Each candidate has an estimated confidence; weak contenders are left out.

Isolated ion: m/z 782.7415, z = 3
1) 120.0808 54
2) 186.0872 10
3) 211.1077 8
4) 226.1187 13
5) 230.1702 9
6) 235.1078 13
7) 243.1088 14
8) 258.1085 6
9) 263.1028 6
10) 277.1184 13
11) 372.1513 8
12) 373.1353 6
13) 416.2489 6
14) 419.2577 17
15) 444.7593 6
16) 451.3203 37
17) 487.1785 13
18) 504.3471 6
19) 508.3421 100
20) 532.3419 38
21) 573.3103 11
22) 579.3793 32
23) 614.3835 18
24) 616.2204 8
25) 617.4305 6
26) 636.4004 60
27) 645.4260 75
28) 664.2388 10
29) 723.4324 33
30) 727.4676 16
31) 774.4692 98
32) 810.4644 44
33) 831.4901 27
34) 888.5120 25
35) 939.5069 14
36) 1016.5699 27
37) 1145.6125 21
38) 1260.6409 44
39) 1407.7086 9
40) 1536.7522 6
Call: (tmtpro)-NLLEGGQEDFESSGAGK(tmtpro)
Posterior probability: 99%
Modified residues: a TMTpro tag on the N-terminus and a TMTpro tag on K17
Monoisotopic mass: 2345.1996 Da
Share of listed intensity explained: 88%
From protein: Keratin, type I cytoskeletal 9 (KRT9, P35527)
Location: 456-472
Observed mass: 2345.203 Da
Fragment annotation: 508.3421 is y2, 774.4692 is b4, 645.4260 is b3, 636.4004 is y4, 120.0808 is immonium F, 810.4644 is y6, 1260.6409 is b9, 532.3419 is b2, 451.3203 is y1, 723.4324 is y5, 579.3793 is y3, 831.4901 is b5, 1016.5699 is b7, 888.5120 is b6, 1145.6125 is b8, 419.2577 is b1, 939.5069 is y7, 243.1088 is int. GGQ, 235.1078 is int. DF-CO, 277.1184 is int. FE, 186.0872 is int. GQ, 1407.7086 is b10, 372.1513 is int. EGGQ, 504.3471 is a2, 263.1028 is int. DF, 1536.7522 is b11, 373.1353 is int. QED, 258.1085 is int. QE, 617.4305 is a3

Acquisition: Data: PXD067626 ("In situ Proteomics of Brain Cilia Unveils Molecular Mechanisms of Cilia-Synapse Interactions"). The sample comes from Mus musculus. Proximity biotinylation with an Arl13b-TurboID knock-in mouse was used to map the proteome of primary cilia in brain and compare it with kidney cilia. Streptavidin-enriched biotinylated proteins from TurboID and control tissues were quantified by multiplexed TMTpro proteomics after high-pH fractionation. Sample conditions: extract: streptavidin-enriched biotinylated proteins; fraction: fraction 4. Proteolytic enzyme: trypsin. Dissociation method: HCD.